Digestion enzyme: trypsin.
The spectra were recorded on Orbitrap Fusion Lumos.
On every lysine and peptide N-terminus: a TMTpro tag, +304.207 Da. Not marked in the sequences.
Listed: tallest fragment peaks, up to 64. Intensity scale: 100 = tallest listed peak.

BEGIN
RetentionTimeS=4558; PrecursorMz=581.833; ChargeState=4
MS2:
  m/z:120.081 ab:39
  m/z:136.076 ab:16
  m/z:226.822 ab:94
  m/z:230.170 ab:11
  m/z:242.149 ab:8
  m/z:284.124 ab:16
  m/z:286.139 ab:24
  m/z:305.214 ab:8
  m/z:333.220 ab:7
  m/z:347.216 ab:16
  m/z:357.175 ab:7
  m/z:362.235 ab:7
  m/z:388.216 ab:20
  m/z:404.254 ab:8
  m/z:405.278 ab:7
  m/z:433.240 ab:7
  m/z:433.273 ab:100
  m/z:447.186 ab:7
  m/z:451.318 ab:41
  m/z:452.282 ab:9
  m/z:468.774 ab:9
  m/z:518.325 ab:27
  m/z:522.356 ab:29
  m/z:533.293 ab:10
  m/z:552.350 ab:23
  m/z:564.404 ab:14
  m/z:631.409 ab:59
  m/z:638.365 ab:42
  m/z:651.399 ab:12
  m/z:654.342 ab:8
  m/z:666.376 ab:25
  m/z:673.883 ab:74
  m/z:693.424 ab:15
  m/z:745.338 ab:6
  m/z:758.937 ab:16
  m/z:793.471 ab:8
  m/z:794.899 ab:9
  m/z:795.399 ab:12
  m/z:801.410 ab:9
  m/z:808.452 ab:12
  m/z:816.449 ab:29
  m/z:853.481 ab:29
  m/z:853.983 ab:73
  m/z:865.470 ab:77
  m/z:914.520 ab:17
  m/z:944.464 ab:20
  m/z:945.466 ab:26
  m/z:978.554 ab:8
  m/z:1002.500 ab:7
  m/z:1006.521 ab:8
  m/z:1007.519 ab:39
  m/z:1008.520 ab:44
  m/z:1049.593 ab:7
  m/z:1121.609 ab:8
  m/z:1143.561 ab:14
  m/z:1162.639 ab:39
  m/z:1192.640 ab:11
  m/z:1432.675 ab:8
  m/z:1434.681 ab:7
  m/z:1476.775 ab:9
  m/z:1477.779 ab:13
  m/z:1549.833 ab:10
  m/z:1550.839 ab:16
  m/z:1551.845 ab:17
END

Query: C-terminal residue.
That is arginine (R).

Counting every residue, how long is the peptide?
15 residues long.

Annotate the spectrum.
120.081 → imm(F)
226.822 → y3^3
242.149 → int. GLA
286.139 → int. IDG
305.214 → tag ion
357.175 → int. DGLA
388.216 → y7^3
404.254 → y4^2
405.278 → a1
433.273 → b1
468.774 → y5^2
533.293 → y6^2
552.350 → a2
638.365 → y8^2
673.883 → y9^2
693.424 → b3
758.937 → y11^2
808.452 → b4
816.449 → y12^2
865.470 → b5
978.554 → b6
1049.593 → b7
1162.639 → y7

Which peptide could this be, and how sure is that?
QFIDGLALPEEEKAR [99%]

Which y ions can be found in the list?
y3, y4, y5, y6, y7, y8, y9, y11 and y12.

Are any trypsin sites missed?
1 found, after K13.

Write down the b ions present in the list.
b1, b3, b4, b5, b6 and b7.